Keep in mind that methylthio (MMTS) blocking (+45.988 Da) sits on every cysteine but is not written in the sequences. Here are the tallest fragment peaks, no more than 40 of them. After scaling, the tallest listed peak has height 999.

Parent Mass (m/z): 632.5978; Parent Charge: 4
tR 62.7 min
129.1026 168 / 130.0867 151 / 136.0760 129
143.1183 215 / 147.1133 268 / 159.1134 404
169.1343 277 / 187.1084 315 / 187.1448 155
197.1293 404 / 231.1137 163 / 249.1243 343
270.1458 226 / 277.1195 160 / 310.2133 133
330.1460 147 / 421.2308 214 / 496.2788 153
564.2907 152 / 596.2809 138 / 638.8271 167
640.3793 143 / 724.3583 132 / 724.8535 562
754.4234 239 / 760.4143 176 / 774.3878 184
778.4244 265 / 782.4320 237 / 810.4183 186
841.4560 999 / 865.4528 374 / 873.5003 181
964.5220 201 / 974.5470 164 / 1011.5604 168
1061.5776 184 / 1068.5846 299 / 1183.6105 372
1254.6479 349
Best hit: VSTLAAQHGVPVIADGGISNSGHIVK (prob. 90%)
Modifications: none
Formula: C110H183N33O35
Calculated monoisotopic mass: 2526.3554 Da
Precursor error: +2.6 ppm
Intensity explained: 66%
Backbone bonds with an ion: 12 of 25
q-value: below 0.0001
Precursor neutral mass: 2526.362 Da
Residues whose order the peaks leave open: V1-S2, T3-G9, V12-I13, G17-I18, S21-V25
Annotation: {"y1": 147.11, "y6": 640.38, "y7": 754.42, "y8": 841.46, "y8²⁺": 421.23, "y10": 1011.56, "y11": 1068.58, "y12": 1183.61, "y13": 1254.65, "y16²⁺": 782.43, "b2": 187.11, "b9": 865.45, "b10": 964.52, "b11": 1061.58, "y1-H2O": 129.10, "y1-NH3": 130.09, "b3-H2O": 270.15, "b17-H2O²⁺": 778.42, "a2": 159.11, "int(VP-CO)": 169.13, "int(VP)": 197.13, "int(PVI)": 310.21, "int(PVIAD)": 496.28}

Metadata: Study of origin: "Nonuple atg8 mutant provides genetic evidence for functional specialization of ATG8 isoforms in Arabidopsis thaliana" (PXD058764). The biological source of the sample is Arabidopsis thaliana. The sample: strain: Col-0; material: seedlings, 7-day-old; extract: streptavidin pull-down of biotinylated proteins, on-bead trypsin digest. The proteins underwent trypsin digestion. Which instrument and fragmentation? Orbitrap Exploris 480 and HCD.